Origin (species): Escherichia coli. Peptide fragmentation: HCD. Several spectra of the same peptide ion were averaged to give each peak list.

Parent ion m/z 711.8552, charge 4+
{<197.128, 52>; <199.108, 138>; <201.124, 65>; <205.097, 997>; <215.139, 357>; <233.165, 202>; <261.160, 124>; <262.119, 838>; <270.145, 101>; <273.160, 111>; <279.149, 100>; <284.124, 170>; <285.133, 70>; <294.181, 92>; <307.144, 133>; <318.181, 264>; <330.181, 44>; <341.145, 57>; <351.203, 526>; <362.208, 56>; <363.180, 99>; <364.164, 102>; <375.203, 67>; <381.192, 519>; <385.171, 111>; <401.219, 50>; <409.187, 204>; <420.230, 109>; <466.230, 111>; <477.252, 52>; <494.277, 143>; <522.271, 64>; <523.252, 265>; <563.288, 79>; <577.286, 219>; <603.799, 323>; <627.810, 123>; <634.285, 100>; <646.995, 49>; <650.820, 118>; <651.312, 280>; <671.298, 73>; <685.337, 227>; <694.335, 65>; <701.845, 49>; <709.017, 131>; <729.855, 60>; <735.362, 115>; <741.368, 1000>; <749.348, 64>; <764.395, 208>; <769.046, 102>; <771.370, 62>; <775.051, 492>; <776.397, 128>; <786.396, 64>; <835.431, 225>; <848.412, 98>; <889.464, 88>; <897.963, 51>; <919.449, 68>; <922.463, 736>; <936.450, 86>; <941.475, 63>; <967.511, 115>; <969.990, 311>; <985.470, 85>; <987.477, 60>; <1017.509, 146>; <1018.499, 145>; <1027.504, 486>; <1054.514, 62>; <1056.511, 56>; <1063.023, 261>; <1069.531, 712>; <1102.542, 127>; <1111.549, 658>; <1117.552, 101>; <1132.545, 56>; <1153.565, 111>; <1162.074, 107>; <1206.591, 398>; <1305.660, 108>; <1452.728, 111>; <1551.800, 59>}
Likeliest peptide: GFGFITPADGSKDVFVHFSAIQGN(+0.98)GFK
Confidence: 0.99
Next best: -
Modifications: deamidation on N24; Formula: C133H190N32O38; Monoisotopic mass: 2843.3919 Da; Share of listed intensity explained: 82%; Backbone bonds with an ion: 23 of 26
Assignments: 197.128 (internal IT-H2O) | 199.108 (internal TP) | 205.097 (b2) | 215.139 (internal IT) | 233.165 (internal FI-CO) | 261.160 (internal FI) | 262.119 (b3) | 270.145 (internal TPA) | 273.160 (internal GSK) | 284.124 (internal PAD) | 285.133 (internal HF) | 294.181 (y2) | 318.181 (internal GFI) | 341.145 (internal PADG) | 351.203 (y3) | 362.208 (internal FIT) | 381.192 (a4) | 385.171 (internal TPAD) | 409.187 (b4) | 466.230 (y4) | 494.277 (a5) | 522.271 (b5) | 523.252 (y5) | 603.799 (y11^2) | 634.285 (y6-NH3) | 646.995 (y18^3) | 651.312 (y6) | 685.337 (y19^3) | 709.017 (y20^3) | 741.368 (y21^3) | 764.395 (y7) | 775.051 (y22^3) | 776.397 (y14^2) | 835.431 (y8) | 897.963 (y16^2) | 922.463 (y9) | 941.475 (y17^2) | 969.990 (y18^2) | 1018.499 (y19-H2O^2) | 1027.504 (y19^2) | 1054.514 (y20-NH3^2) | 1063.023 (y20^2) | 1069.531 (y10) | 1102.542 (y21-H2O^2) | 1111.549 (y21^2) | 1153.565 (y22-NH3^2) | 1162.074 (y22^2) | 1206.591 (y11) | 1305.660 (y12) | 1452.728 (y13) | 1551.800 (y14)